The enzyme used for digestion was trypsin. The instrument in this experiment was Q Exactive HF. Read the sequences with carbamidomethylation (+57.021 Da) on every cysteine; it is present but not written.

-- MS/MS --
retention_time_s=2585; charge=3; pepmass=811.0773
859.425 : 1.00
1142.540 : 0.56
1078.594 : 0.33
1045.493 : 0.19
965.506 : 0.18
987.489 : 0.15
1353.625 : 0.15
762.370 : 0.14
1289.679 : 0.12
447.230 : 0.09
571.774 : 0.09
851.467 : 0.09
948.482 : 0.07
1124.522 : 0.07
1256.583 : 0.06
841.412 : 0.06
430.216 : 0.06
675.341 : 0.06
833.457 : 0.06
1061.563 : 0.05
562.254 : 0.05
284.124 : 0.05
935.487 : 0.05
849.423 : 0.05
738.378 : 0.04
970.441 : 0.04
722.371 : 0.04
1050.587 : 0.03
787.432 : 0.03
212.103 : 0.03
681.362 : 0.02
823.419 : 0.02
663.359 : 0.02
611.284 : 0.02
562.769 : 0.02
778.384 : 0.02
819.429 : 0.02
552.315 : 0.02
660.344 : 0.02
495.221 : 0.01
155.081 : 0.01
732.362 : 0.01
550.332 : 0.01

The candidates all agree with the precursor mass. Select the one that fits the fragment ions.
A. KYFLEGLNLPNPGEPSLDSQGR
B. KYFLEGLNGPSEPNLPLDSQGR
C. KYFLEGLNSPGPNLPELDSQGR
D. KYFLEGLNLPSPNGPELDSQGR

Answer: A

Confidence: 99%
Fragment matches: 447.230 is y4, 562.254 is y5, 675.341 is y6, 762.370 is y7, 859.425 is y8, 430.216 is y8++, 1045.493 is y10, 1142.540 is y11, 571.774 is y11++, 1256.583 is y12, 1353.625 is y13, 552.315 is b4, 681.362 is b5, 738.378 is b6, 851.467 is b7, 965.506 is b8, 1078.594 is b9, 1289.679 is b11, 935.487 is b17++, 841.412 is y8-H2O, 1124.522 is y11-H2O, 562.769 is y11-H2O++, 833.457 is b7-H2O, 948.482 is b8-NH3, 1061.563 is b9-NH3, 778.384 is b14-NH3++, 155.081 is internal-PG, 212.103 is internal-PN, 284.124 is internal-PGE, 495.221 is internal-PNPGE